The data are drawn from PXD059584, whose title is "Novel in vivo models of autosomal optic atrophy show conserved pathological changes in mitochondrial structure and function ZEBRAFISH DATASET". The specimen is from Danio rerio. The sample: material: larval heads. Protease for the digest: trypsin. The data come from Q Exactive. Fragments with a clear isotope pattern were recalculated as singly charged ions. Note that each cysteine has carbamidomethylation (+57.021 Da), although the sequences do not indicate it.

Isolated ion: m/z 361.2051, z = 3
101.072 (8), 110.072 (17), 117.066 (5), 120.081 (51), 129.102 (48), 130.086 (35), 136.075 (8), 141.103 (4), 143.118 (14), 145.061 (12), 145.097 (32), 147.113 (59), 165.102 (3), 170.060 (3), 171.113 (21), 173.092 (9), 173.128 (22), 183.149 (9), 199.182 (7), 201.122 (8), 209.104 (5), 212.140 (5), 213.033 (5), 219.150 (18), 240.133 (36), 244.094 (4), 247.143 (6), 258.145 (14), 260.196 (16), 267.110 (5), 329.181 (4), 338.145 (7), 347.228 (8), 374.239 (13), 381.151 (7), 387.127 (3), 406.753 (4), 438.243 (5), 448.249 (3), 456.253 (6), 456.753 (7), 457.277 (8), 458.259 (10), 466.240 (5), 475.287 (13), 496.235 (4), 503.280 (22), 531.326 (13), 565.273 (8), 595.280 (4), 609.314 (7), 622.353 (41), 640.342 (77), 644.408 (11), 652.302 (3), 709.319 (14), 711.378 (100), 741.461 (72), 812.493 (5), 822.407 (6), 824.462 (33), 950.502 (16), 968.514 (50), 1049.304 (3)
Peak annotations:
  147.113 y1 +K
  260.196 y2 +L
  374.239 y3 +N
  503.280 y4 +E
  640.342 y5 +H
  711.378 y6 +A
  824.462 y7 +L
  456.253 y8++ +S
  968.514 y9 +G
  171.113 b2 +IG
  258.145 b3 +S
  822.407 b8
  129.102 y1-H2O
  130.086 y1-NH3
  950.502 y9-H2O
  240.133 b3-H2O
  143.118 a2
  117.066 int(GS-CO)
  145.061 int(GS)
  173.128 int(SL-CO)
  201.122 int(SL)
  209.104 int(AH)
  244.094 int(EN)
  267.110 int(HE)
  329.181 int(GSLA)
  338.145 int(AHE)
  381.151 int(HEN)
  110.072 H immonium
  456.753 y8++ isotope
First choice: IGSLAHENLK 99%
PTMs: none
Elemental formula: C47H80N14O15
Calculated mass: 1080.5928 Da
Mass error: +0.7 ppm
Matched intensity: 62%
Backbone bonds with an ion: 9 of 9
Organism: Danio rerio
Measured neutral mass: 1080.593 Da
Order taken from the database: none